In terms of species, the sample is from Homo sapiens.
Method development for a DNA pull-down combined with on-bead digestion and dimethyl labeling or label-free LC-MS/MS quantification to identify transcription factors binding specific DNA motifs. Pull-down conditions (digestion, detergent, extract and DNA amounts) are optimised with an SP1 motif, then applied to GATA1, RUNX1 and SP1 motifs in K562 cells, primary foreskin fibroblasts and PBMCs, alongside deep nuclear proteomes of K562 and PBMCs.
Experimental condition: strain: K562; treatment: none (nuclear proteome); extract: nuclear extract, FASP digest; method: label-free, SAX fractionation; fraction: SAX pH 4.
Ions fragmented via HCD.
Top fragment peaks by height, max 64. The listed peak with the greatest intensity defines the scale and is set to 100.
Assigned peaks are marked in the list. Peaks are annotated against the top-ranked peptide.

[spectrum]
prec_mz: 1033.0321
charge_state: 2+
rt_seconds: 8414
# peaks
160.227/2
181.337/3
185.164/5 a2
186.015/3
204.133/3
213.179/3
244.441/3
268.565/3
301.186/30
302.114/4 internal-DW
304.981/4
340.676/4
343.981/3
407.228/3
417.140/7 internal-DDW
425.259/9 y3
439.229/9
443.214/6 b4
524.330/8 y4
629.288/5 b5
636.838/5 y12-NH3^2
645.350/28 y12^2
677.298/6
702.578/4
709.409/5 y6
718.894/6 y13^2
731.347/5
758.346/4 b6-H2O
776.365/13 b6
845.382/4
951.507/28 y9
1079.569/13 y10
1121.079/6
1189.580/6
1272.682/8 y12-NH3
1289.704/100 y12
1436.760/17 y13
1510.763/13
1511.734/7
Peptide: VLDDWFPLQGGQGQVHLR, probability 90%
Bonds covered: 8 of 17
Protein match: Extended synaptotagmin-1 (ESYT1, Q9BSJ8)
Location: 428-445
Residues whose order the peaks leave open: V1-D4, P7-L8, G10-Q12, G13-Q14, H16-R18